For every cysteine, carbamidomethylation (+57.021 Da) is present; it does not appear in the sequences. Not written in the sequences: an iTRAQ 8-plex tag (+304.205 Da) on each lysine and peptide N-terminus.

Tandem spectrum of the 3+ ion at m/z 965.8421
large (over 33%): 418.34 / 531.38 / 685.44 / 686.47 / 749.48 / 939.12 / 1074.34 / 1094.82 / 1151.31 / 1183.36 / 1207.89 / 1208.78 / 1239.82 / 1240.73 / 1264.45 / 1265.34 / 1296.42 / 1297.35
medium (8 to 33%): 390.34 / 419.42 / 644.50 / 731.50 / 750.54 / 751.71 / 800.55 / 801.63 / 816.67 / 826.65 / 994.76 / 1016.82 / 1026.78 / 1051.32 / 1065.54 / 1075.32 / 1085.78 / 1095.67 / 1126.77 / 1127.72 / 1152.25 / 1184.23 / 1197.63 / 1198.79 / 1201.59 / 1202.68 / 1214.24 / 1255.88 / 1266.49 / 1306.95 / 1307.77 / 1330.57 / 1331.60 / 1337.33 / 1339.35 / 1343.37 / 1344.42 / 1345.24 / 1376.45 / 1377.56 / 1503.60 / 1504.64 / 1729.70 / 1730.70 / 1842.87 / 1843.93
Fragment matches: 749.48 = y6+, 1026.78 = y18++, 1126.77 = y20++ +SL, 1183.36 = y21++ +I, 1239.82 = y22++ +L, 418.34 = b1+ +L, 531.38 = b2+ +L, 644.50 = b3+ +I, 731.50 = b4+ +S, 1016.82 = b16++, 1074.34 = b17++ +D, 826.65 = b5-H2O+, 390.34 = a1+, 751.71 = b11++ or y20+++, 1065.54 = b17-NH3++ or b17-H2O++, 419.42 = b1+ isotope, 750.54 = y6+ isotope
Sequences that fit: {"LLISLSQGNRDESTNVDM(+15.99)SLVQR": 0.90}
Modifications: oxidation on M18
Calculated mass: 2894.5074 Da
Precursor mass error: -1.0 ppm

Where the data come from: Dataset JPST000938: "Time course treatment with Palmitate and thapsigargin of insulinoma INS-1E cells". Taxon: Rattus rattus. Sample conditions: material: INS-1E insulinoma cells; strain: INS-1E. Proteolytic enzyme: trypsin. Spectra were recorded on LTQ Orbitrap Velos using CID fragmentation. Fragment m/z values are accurate only to about 0.5.